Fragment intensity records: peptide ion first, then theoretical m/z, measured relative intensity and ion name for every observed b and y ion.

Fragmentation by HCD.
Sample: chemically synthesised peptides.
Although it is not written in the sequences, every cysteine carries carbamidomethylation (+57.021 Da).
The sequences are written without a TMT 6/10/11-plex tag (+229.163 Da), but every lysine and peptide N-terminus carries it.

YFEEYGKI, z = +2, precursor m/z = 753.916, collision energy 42
BEGIN PEAKS
m/z = 393.234, intensity = 100, label = b1
m/z = 798.387, intensity = 76, label = b4
m/z = 669.345, intensity = 68, label = b3
m/z = 540.302, intensity = 46, label = b2
m/z = 546.381, intensity = 42, label = y3
m/z = 709.445, intensity = 38, label = y4
m/z = 489.360, intensity = 25, label = y2
m/z = 1018.472, intensity = 18, label = b6
m/z = 961.450, intensity = 17, label = b5
m/z = 838.487, intensity = 16, label = y5
m/z = 1114.598, intensity = 15, label = y7
m/z = 967.530, intensity = 13, label = y6
m/z = 688.369, intensity = 7, label = b7(2+)
END PEAKS

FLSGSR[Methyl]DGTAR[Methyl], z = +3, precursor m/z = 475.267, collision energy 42
BEGIN PEAKS
m/z = 189.135, intensity = 100, label = y1
m/z = 418.241, intensity = 86, label = y4
m/z = 377.239, intensity = 60, label = b1
m/z = 533.268, intensity = 46, label = y5
m/z = 490.323, intensity = 30, label = b2
m/z = 577.355, intensity = 19, label = b3
m/z = 524.281, intensity = 15, label = y10(2+)
m/z = 582.814, intensity = 13, label = b9(2+)
m/z = 260.172, intensity = 11, label = y2
m/z = 721.408, intensity = 10, label = b5
m/z = 361.219, intensity = 8, label = y3
m/z = 503.780, intensity = 8, label = b7(2+)
m/z = 467.739, intensity = 7, label = y9(2+)
m/z = 532.290, intensity = 7, label = b8(2+)
m/z = 424.223, intensity = 4, label = y8(2+)
m/z = 446.266, intensity = 4, label = b6(2+)
m/z = 618.333, intensity = 4, label = b10(2+)
m/z = 352.196, intensity = 3, label = y6(2+)
m/z = 703.385, intensity = 3, label = y6
m/z = 395.712, intensity = 2, label = y7(2+)
END PEAKS

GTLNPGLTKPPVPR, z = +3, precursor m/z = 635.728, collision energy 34
BEGIN PEAKS
m/z = 670.919, intensity = 100, label = b9(2+)
m/z = 565.346, intensity = 65, label = y5
m/z = 615.366, intensity = 60, label = b4
m/z = 645.908, intensity = 37, label = y10(2+)
m/z = 817.506, intensity = 26, label = b12(2+)
m/z = 501.323, intensity = 16, label = b3
m/z = 769.441, intensity = 16, label = b6
m/z = 1023.651, intensity = 16, label = y7
m/z = 272.172, intensity = 12, label = y2
m/z = 702.930, intensity = 12, label = y11(2+)
m/z = 1290.810, intensity = 12, label = y10
m/z = 175.119, intensity = 10, label = y1
m/z = 388.239, intensity = 10, label = b2
m/z = 512.329, intensity = 10, label = y7(2+)
m/z = 882.525, intensity = 9, label = b7
m/z = 461.805, intensity = 7, label = y6(2+)
m/z = 922.604, intensity = 7, label = y6
m/z = 1193.757, intensity = 5, label = y9
m/z = 468.293, intensity = 4, label = y4
m/z = 568.871, intensity = 4, label = y8(2+)
m/z = 809.996, intensity = 4, label = y13(2+)
m/z = 287.192, intensity = 3, label = b1
m/z = 719.445, intensity = 3, label = b10(2+)
m/z = 759.472, intensity = 3, label = y12(2+)
m/z = 983.572, intensity = 3, label = b8
m/z = 1136.735, intensity = 3, label = y8
m/z = 283.176, intensity = 2, label = y5(2+)
END PEAKS